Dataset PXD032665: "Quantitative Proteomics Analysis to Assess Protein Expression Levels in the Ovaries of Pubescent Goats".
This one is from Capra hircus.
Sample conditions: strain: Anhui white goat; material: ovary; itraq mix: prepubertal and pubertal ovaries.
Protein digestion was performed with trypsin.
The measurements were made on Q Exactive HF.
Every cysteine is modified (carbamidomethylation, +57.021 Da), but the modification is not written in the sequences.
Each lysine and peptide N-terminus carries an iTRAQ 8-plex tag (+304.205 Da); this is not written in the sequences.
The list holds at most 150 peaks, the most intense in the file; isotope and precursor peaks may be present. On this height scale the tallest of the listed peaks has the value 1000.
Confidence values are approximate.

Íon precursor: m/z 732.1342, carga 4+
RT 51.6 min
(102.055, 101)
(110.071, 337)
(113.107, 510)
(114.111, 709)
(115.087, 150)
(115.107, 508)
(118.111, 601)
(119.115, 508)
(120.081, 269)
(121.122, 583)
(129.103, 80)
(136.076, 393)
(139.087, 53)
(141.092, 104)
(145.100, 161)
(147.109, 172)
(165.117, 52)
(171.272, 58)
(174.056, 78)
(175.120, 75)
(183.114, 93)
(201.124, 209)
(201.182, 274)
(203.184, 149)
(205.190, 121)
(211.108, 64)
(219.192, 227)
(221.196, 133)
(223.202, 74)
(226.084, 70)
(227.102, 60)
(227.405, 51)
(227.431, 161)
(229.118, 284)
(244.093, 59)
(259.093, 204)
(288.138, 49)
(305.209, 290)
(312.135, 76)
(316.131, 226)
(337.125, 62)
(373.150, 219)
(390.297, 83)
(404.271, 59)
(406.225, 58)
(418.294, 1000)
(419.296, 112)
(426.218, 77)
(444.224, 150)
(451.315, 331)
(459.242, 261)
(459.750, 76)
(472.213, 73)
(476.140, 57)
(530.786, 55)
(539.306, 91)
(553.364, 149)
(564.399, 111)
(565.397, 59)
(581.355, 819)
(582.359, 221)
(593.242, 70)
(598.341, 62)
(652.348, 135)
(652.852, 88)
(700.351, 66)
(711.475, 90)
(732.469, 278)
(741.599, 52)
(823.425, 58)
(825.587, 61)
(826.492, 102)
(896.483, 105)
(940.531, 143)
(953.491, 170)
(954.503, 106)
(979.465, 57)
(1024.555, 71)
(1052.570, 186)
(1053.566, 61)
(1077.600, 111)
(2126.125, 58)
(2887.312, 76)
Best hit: LYPW(diox)GVVEVENPEHNDFLK 0.90
Molecular formula: C121[13C]14H201N31[15N]2O39; Error: -3.2 ppm; Cleavages seen: 13 of 18; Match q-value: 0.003
Fragment annotation: 102.055 is immonium E; 110.071 is immonium H; 113.107 is tag reporter; 114.111 is tag reporter; 115.107 is tag reporter; 118.111 is tag reporter; 119.115 is tag reporter; 121.122 is tag reporter; 136.076 is immonium Y; 201.124 is int. VE-CO; 211.108 is int. VE-H2O; 227.102 is int. PE; 229.118 is int. VE; 244.093 is int. EN; 305.209 is whole tag; 373.150 is int. PW(diox)G; 390.297 is a1; 418.294 is b1; 419.296 is b1 13C; 451.315 is y1; 472.213 is int. PW(diox)GV; 530.786 is y6-NH3^2; 539.306 is y6^2; 553.364 is a2; 564.399 is y2; 565.397 is y2 13C; 581.355 is b2; 582.359 is b2 13C; 652.348 is y8^2; 652.852 is y8^2 13C; 700.351 is y9-H2O^2; 711.475 is y3; 823.425 is y11^2; 826.492 is y4; 896.483 is b4; 940.531 is y5; 953.491 is b5; 1052.570 is b6; 1053.566 is b6 13C; 1077.600 is y6